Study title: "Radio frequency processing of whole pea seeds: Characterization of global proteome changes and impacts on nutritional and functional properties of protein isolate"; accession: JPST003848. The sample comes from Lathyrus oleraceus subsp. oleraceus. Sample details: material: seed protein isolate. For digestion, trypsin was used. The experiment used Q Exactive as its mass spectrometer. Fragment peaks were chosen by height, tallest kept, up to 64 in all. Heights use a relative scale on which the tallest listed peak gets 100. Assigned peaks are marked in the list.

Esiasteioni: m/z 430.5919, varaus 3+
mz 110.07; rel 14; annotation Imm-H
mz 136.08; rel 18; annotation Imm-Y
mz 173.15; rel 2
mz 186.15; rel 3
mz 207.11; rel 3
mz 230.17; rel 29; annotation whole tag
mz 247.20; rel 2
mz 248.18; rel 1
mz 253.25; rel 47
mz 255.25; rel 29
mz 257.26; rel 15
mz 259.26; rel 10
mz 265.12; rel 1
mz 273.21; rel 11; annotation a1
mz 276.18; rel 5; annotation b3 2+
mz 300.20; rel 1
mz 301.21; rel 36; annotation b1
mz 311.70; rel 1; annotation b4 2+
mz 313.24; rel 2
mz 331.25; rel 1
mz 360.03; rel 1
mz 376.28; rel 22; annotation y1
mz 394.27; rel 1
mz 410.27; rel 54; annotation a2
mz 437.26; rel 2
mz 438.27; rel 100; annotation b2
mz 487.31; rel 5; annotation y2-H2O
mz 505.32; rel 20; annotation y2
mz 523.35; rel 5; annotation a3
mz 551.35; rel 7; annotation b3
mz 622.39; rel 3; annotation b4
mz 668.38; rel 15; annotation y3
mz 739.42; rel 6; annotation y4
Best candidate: (tmt)-AHLAYEK(tmt)
Confidence in the match: 0.99
Modified residues: a TMT 6/10/11-plex tag on the N-terminus and a TMT 6/10/11-plex tag on K7 | Monoisotopic mass: 1288.7545 Da | Error: -0.5 ppm | Intensity explained: 74% | Protein match: 60S ribosomal protein L13a-4 (KIW84_060131, A0A9D4VYT0) | Organism: Pisum sativum | Residues the ladder does not order: none